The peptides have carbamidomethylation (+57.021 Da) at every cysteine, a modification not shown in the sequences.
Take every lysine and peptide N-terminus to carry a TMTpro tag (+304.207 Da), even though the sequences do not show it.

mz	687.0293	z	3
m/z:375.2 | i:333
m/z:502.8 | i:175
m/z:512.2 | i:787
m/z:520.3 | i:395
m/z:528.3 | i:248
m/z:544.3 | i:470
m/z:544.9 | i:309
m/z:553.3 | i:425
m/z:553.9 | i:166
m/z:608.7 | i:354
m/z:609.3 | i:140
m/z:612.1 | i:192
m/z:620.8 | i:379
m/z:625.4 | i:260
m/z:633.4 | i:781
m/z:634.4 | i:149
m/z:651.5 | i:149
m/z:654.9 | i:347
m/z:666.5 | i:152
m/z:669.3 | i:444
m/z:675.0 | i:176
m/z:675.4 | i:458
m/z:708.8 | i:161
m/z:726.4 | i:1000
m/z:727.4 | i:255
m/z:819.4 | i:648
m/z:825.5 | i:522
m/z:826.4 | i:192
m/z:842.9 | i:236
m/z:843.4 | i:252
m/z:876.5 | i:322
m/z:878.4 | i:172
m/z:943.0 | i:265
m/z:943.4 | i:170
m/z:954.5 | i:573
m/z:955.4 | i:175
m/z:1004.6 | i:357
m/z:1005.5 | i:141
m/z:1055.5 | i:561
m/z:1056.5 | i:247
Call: SQIGEGQTEVTLHAER
Posterior probability: 99%
Modifications: only the fixed ones | Calculated monoisotopic mass: 2058.0666 Da | Precursor mass error: -0.3 ppm | Share of listed intensity explained: 76% | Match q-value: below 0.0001 | Source protein: PRC-barrel domain-containing protein (KY5_6535, A0A291QJC0) | Protein positions: 235-250 | Neutral mass: 2058.066 Da
Identified fragments: y3 375.2, b7++ 502.8, y4 512.2, b2 520.3, y9++ 528.3, b8-H2O++ 544.3, b8++ 553.3, y11++ 620.8, y5 625.4, b3 633.4, b3 iso1 634.4, b11-H2O++ 708.8, y6 726.4, y6 iso1 727.4, b5 819.4, y7 825.5, y7 iso1 826.4, b13++ 843.4, b6 876.5, b14++ 878.4, b15++ 943.0, y8 954.5, y8 iso1 955.4, b7 1004.6, b7 iso1 1005.5, y9 1055.5, y9 iso1 1056.5

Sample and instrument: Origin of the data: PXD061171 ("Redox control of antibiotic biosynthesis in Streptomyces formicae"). This one is from Streptomyces formicae. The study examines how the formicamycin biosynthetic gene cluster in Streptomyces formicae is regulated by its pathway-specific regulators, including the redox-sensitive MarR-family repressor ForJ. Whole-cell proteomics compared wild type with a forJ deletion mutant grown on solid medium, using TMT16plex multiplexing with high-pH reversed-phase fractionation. The sample: material: whole-cell biomass; medium: SFM agar; time: 5 days growth. The digesting enzyme was trypsin. Instrument: Orbitrap Eclipse (fragmentation by CID). Low-resolution MS/MS; allow 0.5 m/z on fragment masses.